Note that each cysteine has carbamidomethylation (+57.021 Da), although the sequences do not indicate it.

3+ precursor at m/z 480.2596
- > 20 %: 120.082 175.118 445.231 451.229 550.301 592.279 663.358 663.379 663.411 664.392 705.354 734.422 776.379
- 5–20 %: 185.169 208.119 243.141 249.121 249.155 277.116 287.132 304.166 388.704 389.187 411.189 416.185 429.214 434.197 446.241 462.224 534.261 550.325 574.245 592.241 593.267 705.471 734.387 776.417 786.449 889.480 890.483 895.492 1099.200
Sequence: NKADYLALVFER 99%
Mods: none; Backbone bonds with an ion: 9 of 11; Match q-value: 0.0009; Organism: Mus musculus; Stretches of unproven order: N1-K2, A3-D4
Explained peaks: 451.229 is y3, 550.301 is y4, 592.279 is b5, 776.379 is b7, 734.422 is y6, 705.354 is b6, 120.082 is F immonium, 175.118 is y1, 663.379 is y5, 304.166 is y2, 434.197 is y3-NH3, 889.480 is b8, 243.141 is b2, 388.704 is b7++, 429.214 is b4, 287.132 is y2-NH3

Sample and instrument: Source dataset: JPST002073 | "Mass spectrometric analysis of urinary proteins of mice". Taxonomy: Mus musculus. The study identifies urinary proteins that rise when proximal tubular endocytic uptake via megalin is lost. Urine from conditional megalin knockout mice was compared with control mice, and urine from cilastatin-treated C57BL/6J mice with vehicle-treated mice, with four mice per group and two injections per sample. Conditions of this sample: material: urine. Proteolytic enzyme: trypsin. The instrument in this experiment was TripleTOF 5600.